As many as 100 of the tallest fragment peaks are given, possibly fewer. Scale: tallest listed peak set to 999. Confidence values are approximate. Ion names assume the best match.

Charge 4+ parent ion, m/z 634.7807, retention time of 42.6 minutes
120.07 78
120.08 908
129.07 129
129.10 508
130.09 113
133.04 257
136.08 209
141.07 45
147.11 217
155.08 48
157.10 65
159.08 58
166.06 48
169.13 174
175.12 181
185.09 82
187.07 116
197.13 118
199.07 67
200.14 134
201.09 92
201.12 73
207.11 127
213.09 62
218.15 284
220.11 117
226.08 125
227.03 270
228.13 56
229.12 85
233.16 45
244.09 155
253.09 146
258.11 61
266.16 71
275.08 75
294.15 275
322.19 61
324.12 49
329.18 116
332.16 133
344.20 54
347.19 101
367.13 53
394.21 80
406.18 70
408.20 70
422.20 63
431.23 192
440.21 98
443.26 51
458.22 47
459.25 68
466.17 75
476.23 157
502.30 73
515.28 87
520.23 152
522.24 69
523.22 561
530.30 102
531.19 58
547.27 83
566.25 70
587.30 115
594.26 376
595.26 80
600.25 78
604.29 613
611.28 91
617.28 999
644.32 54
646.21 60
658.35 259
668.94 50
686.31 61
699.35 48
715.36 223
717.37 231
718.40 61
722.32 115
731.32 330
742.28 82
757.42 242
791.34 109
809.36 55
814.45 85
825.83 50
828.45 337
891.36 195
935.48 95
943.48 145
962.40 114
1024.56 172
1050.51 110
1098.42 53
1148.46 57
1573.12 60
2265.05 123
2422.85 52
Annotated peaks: 147.11 [y1 +K], 218.15 [y2 +A], 347.19 [y3 +E], 476.23 [y4 +E], 547.27 [y5 +A], 604.29 [y6 +G], 717.37 [y7 +L], 935.48 [y9 +AF], 1050.51 [y10 +D], 157.10 [b1 +(cam)-V], 294.15 [b2 +H], 408.20 [b3 +N], 523.22 [b4 +D], 594.26 [b5 +A], 722.32 [b6 +Q], 809.36 [b7 +S], 130.09 [y1-NH3], 200.14 [y2-H2O], 201.12 [y2-NH3], 329.18 [y3-H2O], 458.22 [y4-H2O], 791.34 [b7-H2O], 129.10 [a1], 266.16 [a2], 258.11 [GAE internal], 367.13 [HND internal], 120.08 [imm(F)], 136.08 [imm(Y)]
Peptide: (cam)-VHNDAQSFDYDHDAFLGAEEAK
Conf.: highly likely, 90%
Not ruled out: none
PTMs: carbamidomethylation on the N-terminus | Molecular formula: C110H154N30O40 | Calculated monoisotopic mass: 2535.0939 Da | Explained intensity: 40% | Bonds covered: 16 of 21 | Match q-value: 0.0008 | Precursor neutral mass: 2535.094 Da | Order not fixed by the main ion series: F8-H12, A14-F15

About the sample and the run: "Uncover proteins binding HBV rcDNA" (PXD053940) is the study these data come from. The biological material was derived from Homo sapiens. Experimental condition: strain: HepG2-NTCP-K7; material: cell extract; time: 5 min; extract: streptavidin bead pull-down, urea elution. Proteins were digested with trypsin. The instrument was Orbitrap Exploris 480, and the fragmentation method was HCD.